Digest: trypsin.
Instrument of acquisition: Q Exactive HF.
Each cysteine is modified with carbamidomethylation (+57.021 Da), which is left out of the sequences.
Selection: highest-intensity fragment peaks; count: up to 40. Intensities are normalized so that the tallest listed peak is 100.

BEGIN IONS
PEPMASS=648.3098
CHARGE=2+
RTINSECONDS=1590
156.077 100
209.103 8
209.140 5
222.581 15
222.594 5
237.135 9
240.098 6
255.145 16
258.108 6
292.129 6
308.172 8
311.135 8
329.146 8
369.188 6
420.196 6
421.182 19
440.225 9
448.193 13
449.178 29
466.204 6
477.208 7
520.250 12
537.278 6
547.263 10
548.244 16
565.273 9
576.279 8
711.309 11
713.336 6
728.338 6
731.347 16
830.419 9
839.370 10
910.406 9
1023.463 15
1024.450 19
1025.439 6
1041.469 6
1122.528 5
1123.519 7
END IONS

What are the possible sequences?
QEAHVYQANVH, probability 99%

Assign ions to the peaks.
156.077 [y(1)]; 209.103 [internal-AH]; 237.135 [y(2)-18]; 240.098 [b(2)-18]; 255.145 [y(2)]; 258.108 [b(2)]; 292.129 [internal-YQ]; 308.172 [internal-AHV]; 311.135 [b(3)-18]; 329.146 [b(3)]; 369.188 [y(3)]; 440.225 [y(4)]; 448.193 [b(4)-18]; 449.178 [b(4)-17]; 466.204 [b(4)]; 477.208 [internal-YQAN]; 537.278 [a(5)]; 547.263 [b(5)-18]; 548.244 [b(5)-17]; 565.273 [b(5)]; 711.309 [b(6)-17]; 728.338 [b(6)]; 731.347 [y(6)]; 830.419 [y(7)]; 839.370 [b(7)-17]; 910.406 [b(8)-17]; 1023.463 [b(9)-18]; 1024.450 [b(9)-17]; 1041.469 [b(9)]; 1122.528 [b(10)-18]; 1123.519 [b(10)-17]

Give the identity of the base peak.
It is y(1) at m/z 156.077: the last residue (H), charge 1+.

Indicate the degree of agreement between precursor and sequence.
The expected m/z is 648.3100, making the error -0.3 ppm.